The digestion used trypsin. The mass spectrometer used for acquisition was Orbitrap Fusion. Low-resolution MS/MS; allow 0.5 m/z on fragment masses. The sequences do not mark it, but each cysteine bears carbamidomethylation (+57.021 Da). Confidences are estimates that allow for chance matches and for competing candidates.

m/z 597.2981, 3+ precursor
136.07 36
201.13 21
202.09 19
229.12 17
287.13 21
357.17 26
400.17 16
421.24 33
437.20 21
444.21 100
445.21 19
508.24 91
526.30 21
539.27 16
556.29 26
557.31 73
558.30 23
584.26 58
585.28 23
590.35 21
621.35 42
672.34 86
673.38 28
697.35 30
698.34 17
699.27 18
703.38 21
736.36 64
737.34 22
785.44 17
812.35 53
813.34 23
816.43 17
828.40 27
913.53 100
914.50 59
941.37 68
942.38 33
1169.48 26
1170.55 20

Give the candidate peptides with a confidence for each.
IADHFIDELDLSVM[+15.9949]R
Estimated probability: 0.99

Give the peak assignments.
y3 (421.24), y4 (508.24), y5 (621.35), y6 (736.36), b4 (437.20), b5 (584.26), b6 (697.35), b7 (812.35), b8 (941.37), b10 (1169.48), a5 (556.29), b6 iso1 (698.34), y6 iso1 (737.34), b7 iso1 (813.34), b8 iso1 (942.38), b10 iso1 (1170.55)

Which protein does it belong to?
Uncharacterized protein (Tery_2286, Q112R3), residues 139 to 153.

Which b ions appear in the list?
b4, b5, b6, b7, b8 and b10.

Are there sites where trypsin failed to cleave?
None present.

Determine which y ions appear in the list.
y3, y4, y5 and y6.